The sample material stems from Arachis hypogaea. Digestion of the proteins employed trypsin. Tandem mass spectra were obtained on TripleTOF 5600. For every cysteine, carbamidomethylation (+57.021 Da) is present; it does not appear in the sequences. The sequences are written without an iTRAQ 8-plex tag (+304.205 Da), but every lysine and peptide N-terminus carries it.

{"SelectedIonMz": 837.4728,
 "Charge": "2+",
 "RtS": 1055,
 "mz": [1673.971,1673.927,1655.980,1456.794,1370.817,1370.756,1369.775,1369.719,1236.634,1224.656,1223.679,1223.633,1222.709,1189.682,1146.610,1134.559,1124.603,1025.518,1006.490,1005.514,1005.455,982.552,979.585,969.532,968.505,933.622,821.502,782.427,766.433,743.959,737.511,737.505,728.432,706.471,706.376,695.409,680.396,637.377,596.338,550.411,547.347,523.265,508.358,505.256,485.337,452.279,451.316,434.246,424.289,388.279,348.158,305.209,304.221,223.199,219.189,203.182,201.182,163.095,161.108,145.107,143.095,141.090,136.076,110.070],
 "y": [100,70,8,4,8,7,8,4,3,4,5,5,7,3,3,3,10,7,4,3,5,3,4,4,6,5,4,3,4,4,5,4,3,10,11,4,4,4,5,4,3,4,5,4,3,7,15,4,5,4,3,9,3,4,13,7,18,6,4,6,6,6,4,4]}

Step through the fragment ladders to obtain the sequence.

The uncharged mass of the precursor at m/z 837.4728 (2+) is 1672.931 Da.

With water plus a proton (19.018) as the starting point, the y ladder from the C-terminus reads:
y1 451.316: +432.298 = K(+304.21)
y 706.471: +255.155 = possibly R + V (order not shown)
y 821.502: +115.031 = D
y 979.585: +158.083 = possibly A + S, or G + T (order not shown)
y 1222.709: +243.124 = possibly R + S (order not shown)
From the final y ion to the full peptide (MH+): 451.23 = F with the terminal +304.21

Here is the b series, read from the N-terminus and starting from a proton (1.007):
b1 452.279: +451.272 = F with the terminal +304.21
b3 596.338: +144.059 = possibly G + S (order not shown)
b4 695.409: +99.071 = V
b5 766.433: +71.024 = A
b7 968.505: +202.072 = possibly A + M, or D + S (order not shown)
b8 1025.518: +57.013 = G
b9 1124.603: +99.085 = V
b10 1223.679: +99.076 = V
From the last b ion up to MH+ less water: 432.25 = K(+304.21)

Given the precursor mass, the b ion at 766.433 and the y ion at 821.502 break bonds that are 87.01 apart: S

Partial sequence: F{144.059}VASDGVVK.

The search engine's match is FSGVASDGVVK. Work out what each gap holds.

144.059 = SG (calculated 144.053)
The whole peptide comes to 1672.961 Da, against 1672.931 measured.

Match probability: 0.99
Fragment assignments: 1673.97 precursor; 451.32 y1; 1124.60 b9; 706.47 y4; 1025.52 b8; 452.28 b1; 1222.71 y10; 968.51 b7; 1223.68 b10; 424.29 a1; 596.34 b3; 821.50 y5; 979.59 y7; 695.41 b4; 766.43 b5